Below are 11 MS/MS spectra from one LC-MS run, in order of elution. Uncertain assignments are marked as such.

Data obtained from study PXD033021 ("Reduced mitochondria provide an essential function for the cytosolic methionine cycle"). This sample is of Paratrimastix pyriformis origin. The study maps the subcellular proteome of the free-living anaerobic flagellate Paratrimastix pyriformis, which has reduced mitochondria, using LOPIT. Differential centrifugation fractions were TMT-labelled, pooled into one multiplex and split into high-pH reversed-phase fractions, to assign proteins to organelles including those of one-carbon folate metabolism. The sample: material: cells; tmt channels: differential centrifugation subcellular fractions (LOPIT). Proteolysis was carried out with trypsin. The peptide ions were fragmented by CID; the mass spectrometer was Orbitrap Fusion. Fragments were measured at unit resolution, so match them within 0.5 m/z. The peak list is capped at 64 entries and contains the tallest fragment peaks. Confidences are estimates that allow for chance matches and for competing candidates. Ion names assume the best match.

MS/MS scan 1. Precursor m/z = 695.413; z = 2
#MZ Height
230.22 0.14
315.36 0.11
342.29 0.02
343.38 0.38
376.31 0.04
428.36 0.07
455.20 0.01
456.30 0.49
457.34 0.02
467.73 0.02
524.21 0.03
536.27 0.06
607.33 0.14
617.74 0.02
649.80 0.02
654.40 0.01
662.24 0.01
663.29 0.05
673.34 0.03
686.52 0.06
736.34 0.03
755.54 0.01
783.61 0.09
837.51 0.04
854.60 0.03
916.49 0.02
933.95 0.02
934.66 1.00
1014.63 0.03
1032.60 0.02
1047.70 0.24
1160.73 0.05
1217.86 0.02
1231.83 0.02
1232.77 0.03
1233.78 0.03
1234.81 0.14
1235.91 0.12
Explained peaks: 315.36: a1, 343.38: b1, 376.31: y1, 428.36: a2, 456.30: b2, 457.34: b2+i, 467.73: y6(2+), 536.27: y2, 607.33: y3, 654.40: b4, 686.52: p-H2O(2+), 736.34: y4, 783.61: b5, 837.51: y5, 854.60: b6, 916.49: y6-H2O, 934.66: y6, 1014.63: b7, 1047.70: y7
Ranked matches:
#1 [TMT6plex]-LLPTEAC[Carbamidomethyl]K[TMT6plex] (confidence 99%)
Elemental formula: C56[13C]8H110N12[15N]2O17S
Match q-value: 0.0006
Residues whose order the peaks leave open: none

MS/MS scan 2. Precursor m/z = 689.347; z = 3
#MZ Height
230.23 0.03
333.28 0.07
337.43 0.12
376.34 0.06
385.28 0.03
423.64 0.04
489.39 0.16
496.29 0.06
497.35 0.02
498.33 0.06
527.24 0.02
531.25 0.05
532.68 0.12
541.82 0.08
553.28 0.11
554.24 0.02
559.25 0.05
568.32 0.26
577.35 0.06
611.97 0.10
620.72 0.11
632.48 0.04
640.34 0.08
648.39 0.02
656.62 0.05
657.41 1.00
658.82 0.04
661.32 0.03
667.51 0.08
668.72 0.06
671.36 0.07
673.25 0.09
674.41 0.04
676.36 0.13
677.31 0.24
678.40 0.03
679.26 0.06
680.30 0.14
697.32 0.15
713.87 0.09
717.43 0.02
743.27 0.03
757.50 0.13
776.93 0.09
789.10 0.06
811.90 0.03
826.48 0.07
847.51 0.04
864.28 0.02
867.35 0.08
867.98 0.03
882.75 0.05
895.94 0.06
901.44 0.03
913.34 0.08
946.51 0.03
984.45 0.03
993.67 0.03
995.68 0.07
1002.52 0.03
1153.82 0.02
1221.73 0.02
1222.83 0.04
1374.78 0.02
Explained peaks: 333.28: y3, 496.29: y4, 497.35: y4+i, 531.25: b3, 541.82: b8(2+), 553.28: y5, 554.24: y5+i, 568.32: b9-H2O(2+), 577.35: b9(2+), 611.97: b10-H2O(2+), 620.72: b10(2+), 640.34: y6, 676.36: b4-H2O or b11-H2O(2+), 679.26: y7-H2O, 680.30: y7-NH3, 697.32: y7, 713.87: b12(2+), 757.50: b13(2+), 776.93: b14-H2O(2+), 811.90: y16(2+), 826.48: y8, 895.94: b16(2+), 913.34: y9, 946.51: b17(2+), 984.45: y10, 995.68: b7, 1153.82: b9
Ranked matches:
#1 [TMT6plex]-TLSYSTLSASQ[Deamidated]GSGYGTR (confidence 99%)
Elemental formula: C85[13C]4H141N22[15N]O33
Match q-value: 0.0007
Residues whose order the peaks leave open: T1-L2, Y4-L7

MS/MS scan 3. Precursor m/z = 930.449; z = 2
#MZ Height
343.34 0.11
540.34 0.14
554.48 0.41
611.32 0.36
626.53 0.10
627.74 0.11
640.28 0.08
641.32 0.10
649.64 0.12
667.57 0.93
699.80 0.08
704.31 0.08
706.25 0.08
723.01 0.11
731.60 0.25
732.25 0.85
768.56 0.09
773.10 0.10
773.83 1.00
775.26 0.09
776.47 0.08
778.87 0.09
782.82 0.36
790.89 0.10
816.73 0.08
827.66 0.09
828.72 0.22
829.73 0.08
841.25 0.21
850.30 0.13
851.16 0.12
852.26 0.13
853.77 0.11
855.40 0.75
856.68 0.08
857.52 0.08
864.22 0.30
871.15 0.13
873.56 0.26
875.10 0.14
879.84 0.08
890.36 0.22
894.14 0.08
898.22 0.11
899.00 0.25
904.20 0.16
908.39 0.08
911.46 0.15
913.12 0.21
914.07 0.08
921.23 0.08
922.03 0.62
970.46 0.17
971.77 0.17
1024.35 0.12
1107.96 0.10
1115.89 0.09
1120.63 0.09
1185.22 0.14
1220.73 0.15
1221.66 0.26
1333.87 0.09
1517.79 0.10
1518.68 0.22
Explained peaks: 343.34: b1, 554.48: b8(2+), 626.53: b4, 640.28: y5, 667.57: b10(2+), 732.25: b11(2+), 782.82: b12(2+), 855.40: b6, 890.36: y7, 921.23: p-H2O(2+), 970.46: b7, 1220.73: b9, 1333.87: b10, 1517.79: y13
Ranked matches:
#1 [TMT6plex]-LPADDNDHLLETYD (confidence 99%)
Elemental formula: C78[13C]4H123N18[15N]O30
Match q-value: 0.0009
Residues whose order the peaks leave open: P2-D4, D5-N6, Y13-D14

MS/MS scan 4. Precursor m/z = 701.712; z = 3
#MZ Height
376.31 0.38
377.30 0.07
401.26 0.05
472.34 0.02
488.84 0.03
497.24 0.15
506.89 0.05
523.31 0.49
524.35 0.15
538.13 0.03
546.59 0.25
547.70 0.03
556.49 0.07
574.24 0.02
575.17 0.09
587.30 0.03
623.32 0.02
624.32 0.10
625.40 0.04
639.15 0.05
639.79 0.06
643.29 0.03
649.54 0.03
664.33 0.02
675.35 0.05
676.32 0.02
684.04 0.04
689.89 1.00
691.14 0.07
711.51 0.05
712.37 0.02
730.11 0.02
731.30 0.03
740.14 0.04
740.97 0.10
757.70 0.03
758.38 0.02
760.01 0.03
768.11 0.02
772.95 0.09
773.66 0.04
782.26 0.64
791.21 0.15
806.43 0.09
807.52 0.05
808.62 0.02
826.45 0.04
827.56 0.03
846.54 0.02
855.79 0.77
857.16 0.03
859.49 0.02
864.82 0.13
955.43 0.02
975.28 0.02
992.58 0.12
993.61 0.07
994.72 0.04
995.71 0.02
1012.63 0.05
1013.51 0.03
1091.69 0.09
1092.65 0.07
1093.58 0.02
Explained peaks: 376.31: y1, 377.30: y1+i, 506.89: y7(2+), 523.31: y2, 524.35: y2+i, 546.59: b7(2+), 575.17: b8(2+), 624.32: y3, 643.29: b4, 649.54: y9(2+), 711.51: y4, 712.37: y4+i, 782.26: b12-H2O(2+), 791.21: b12(2+), 806.43: b5, 807.52: b5+i, 826.45: y5, 827.56: y5+i, 855.79: b13-H2O(2+), 864.82: b13(2+), 992.58: b6, 993.61: b6+i, 1012.63: y7, 1013.51: y7+i, 1091.69: b7, 1092.65: b7+i
Ranked matches:
#1 [TMT6plex]-VLNSYWVGQ[Deamidated]DSTFK[TMT6plex] (confidence 95%)
Elemental formula: C92[13C]8H149N19[15N]2O28
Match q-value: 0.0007
Residues whose order the peaks leave open: V1-S4

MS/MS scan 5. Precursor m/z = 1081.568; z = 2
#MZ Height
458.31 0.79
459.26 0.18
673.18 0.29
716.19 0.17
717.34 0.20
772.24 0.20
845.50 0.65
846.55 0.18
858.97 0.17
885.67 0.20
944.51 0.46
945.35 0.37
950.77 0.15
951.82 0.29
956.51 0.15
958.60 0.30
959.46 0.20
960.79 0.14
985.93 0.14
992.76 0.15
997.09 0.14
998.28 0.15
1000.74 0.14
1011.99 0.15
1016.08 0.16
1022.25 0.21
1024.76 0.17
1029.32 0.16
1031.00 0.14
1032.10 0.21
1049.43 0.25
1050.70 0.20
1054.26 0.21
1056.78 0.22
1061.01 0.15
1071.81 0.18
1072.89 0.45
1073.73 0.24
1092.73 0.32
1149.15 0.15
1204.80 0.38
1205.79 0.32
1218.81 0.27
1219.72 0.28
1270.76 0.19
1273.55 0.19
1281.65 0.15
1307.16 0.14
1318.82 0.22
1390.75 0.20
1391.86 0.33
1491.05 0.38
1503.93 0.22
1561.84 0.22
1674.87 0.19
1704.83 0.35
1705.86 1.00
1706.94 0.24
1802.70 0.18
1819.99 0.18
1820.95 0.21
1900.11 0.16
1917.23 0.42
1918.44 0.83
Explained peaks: 458.31: b2, 459.26: b2+i, 845.50: b7, 846.55: b7+i, 944.51: b8, 958.60: y9, 959.46: y9+i, 1071.81: y10, 1072.89: p-H2O(2+), 1204.80: b10, 1205.79: b10+i, 1218.81: y11, 1390.75: b12, 1503.93: y14, 1704.83: y17, 1819.99: y18, 1820.95: y18+i, 1900.11: b17-NH3, 1917.23: b17
Ranked matches:
#1 [TMT6plex]-LDGGSGEVFLGEVAIQDAR (confidence 99%)
Elemental formula: C91[13C]4H153N24[15N]O32
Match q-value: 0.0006
Residues whose order the peaks leave open: G3-S5, G6-E7, G11-E12, V13-D17, A18-R19

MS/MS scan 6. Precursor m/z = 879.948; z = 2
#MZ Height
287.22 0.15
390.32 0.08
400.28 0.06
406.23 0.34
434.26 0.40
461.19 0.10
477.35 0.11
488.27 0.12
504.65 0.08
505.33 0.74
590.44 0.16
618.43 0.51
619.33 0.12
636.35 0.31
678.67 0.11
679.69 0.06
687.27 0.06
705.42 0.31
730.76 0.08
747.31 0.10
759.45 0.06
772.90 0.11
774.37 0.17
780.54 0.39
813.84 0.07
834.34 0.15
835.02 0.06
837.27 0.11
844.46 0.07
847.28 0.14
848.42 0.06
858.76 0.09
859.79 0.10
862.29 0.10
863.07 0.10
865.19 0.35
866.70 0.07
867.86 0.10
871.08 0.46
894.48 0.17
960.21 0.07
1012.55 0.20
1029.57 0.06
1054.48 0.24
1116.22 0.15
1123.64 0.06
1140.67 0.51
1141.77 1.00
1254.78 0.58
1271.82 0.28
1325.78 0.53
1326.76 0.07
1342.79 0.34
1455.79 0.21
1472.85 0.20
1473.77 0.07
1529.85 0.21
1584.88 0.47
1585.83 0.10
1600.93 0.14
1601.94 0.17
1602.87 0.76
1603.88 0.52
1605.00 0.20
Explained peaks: 287.22: b1, 400.28: y3-NH3, 406.23: a2, 434.26: b2, 477.35: a3, 488.27: y4, 505.33: b3, 590.44: a4, 618.43: b4, 687.27: b5-H2O, 705.42: b5, 747.31: y6, 871.08: p-H2O(2+), 894.48: y7, 1012.55: b7, 1054.48: y8, 1140.67: b8, 1141.77: y9, 1254.78: y10, 1271.82: b9, 1325.78: y11, 1326.76: y11+i, 1342.79: b10, 1455.79: b11, 1472.85: y12, 1473.77: y12+i, 1584.88: b12, 1585.83: b12+i
Ranked matches:
#1 [TMT6plex]-GFALSC[Carbamidomethyl]FQMALQ[Deamidated]R (confidence 99%)
Elemental formula: C75[13C]4H124N19[15N]O21S2
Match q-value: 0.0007
Residues whose order the peaks leave open: none

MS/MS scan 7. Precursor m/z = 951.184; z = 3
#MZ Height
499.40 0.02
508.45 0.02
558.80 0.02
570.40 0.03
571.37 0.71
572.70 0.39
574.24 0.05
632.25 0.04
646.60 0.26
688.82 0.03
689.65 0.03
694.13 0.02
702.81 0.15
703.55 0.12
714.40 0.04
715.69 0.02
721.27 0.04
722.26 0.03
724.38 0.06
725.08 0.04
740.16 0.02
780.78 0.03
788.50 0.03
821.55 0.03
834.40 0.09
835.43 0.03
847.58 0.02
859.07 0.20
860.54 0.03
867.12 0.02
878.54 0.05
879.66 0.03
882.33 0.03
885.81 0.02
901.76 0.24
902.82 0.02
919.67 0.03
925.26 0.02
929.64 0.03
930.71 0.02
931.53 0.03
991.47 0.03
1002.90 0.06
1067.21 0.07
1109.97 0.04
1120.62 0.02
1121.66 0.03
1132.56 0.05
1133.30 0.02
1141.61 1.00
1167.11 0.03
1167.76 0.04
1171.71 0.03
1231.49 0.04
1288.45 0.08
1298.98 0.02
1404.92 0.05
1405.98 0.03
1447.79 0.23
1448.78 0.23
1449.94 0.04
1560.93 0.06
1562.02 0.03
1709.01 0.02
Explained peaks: 508.45: b7(2+), 571.37: b3, 572.70: b8(2+), 646.60: b9(2+), 702.81: b10(2+), 724.38: y10(2+), 859.07: b18(3+), 860.54: b6-H2O, 878.54: b6, 879.66: b6+i, 901.76: b19(3+), 991.47: y6, 1109.97: b15(2+), 1120.62: y7, 1167.11: b16(2+), 1404.92: b10, 1405.98: b10+i, 1447.79: y10, 1448.78: y10+i, 1560.93: y11, 1562.02: y11+i
Ranked matches:
#1 [TMT6plex]-LLDPPLHEFLPTEEK[TMT6plex]DQIQM (confidence 99%)
Elemental formula: C124[13C]8H209N27[15N]2O38S
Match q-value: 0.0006
Residues whose order the peaks leave open: L1-D3, P4-L6, P11-E13, Q17-I18

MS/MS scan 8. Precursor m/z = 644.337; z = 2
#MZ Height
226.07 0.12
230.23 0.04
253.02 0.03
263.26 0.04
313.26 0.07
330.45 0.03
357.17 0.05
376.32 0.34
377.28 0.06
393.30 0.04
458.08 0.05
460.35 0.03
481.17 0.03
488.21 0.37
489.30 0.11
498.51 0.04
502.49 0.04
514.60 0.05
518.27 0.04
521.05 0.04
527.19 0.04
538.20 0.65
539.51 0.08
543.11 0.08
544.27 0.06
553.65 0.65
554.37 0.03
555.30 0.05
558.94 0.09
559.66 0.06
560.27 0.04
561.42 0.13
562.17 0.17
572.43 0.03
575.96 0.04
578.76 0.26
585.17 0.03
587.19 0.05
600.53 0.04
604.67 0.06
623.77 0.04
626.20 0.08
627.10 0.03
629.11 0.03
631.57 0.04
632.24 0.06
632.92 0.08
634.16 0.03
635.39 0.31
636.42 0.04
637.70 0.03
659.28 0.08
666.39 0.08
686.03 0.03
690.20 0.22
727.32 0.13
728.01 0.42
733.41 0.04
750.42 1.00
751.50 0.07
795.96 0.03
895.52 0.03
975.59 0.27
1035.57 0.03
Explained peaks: 313.26: y2, 393.30: b1, 538.20: y4, 635.39: p-H2O(2+), 750.42: b4, 751.50: b4+i, 895.52: y7, 975.59: b6
Ranked matches:
#1 [TMT6plex]-YPFLPQMY (confidence 90%)
Elemental formula: C61[13C]4H91N10[15N]O14S
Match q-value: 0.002
Residues whose order the peaks leave open: P2-L4, P5-Q6, M7-Y8

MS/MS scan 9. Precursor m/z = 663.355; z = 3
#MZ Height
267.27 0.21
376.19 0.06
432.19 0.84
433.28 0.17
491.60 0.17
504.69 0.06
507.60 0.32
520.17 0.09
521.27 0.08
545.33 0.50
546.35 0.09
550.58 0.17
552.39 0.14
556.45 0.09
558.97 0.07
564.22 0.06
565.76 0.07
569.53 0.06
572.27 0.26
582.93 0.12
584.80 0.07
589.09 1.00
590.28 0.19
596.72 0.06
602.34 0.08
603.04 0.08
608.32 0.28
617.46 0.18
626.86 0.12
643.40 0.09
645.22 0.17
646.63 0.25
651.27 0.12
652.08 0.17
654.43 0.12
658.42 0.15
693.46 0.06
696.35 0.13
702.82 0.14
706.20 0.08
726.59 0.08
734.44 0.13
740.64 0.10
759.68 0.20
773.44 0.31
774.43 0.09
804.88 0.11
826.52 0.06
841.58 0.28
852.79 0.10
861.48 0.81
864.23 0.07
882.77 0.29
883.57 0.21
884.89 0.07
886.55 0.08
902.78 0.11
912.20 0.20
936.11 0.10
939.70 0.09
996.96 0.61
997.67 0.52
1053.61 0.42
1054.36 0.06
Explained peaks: 267.27: y2, 556.45: a3, 726.59: b5, 804.88: b12(2+), 841.58: b6, 861.48: b13(2+), 864.23: y7, 912.20: b14(2+)
Ranked matches:
#1 [TMT6plex]-LLQAADPWNNQQITF (confidence 60%)

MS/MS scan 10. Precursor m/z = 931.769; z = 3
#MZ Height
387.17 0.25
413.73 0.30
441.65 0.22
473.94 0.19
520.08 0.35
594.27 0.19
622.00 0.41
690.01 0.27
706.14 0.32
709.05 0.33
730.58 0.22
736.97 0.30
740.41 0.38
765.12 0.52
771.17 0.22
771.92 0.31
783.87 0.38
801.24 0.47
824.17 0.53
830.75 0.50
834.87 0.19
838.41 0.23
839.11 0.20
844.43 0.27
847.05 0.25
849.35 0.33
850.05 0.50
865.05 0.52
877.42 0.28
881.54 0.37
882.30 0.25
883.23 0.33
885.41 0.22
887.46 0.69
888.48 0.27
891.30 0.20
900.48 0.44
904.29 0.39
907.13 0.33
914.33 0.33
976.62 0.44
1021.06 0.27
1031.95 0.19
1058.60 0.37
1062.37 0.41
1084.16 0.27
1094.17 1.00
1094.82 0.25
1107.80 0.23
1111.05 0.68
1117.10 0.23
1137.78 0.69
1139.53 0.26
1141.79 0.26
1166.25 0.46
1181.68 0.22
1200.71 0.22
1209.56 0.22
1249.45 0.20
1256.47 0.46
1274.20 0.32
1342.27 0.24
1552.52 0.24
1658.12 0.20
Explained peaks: 520.08: y5, 594.27: b9(2+), 865.05: b15(2+), 900.48: b16(2+), 1058.60: b19(2+), 1094.17: b20(2+), 1137.78: b21(2+), 1166.25: b22(2+), 1200.71: b23-H2O(2+), 1209.56: b23(2+), 1274.20: b24(2+)
Ranked matches:
#1 [TMT6plex]-GFGYVEFASAEAAQAAMNAASGSEID (confidence 60%)

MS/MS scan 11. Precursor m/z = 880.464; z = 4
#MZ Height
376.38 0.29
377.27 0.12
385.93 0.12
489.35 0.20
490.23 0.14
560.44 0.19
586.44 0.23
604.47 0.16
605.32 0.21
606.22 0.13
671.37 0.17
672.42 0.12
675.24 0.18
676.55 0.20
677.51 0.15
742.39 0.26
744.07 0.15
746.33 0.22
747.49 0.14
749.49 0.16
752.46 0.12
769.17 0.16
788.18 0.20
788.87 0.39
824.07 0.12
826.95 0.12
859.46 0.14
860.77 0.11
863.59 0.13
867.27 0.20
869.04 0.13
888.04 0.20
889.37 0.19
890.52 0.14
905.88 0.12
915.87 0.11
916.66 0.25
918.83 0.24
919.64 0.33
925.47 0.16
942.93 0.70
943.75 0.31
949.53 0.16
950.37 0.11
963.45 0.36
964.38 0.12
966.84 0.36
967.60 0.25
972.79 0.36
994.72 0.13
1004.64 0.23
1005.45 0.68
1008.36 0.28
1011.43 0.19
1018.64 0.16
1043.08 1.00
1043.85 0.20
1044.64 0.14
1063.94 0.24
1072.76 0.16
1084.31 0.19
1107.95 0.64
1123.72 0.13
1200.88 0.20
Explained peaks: 376.38: y1, 489.35: y2, 604.47: y3, 671.37: b5, 675.24: y4, 742.39: b6, 746.33: y5, 747.49: y5+i, 859.46: y6, 889.37: b7, 890.52: b7+i, 915.87: y15(2+), 963.45: b17(2+), 972.79: y16(2+), 1008.36: y17(2+), 1018.64: b8, 1084.31: b19(2+), 1107.95: y19(2+), 1200.88: y21(2+)
Ranked matches:
#1 [TMT6plex]-GVVADAFETSVAQALVDLEHGPSDLAADLK[TMT6plex] plus a sodium ion in place of a proton (+21.982 Da), site not determined (confidence 90%)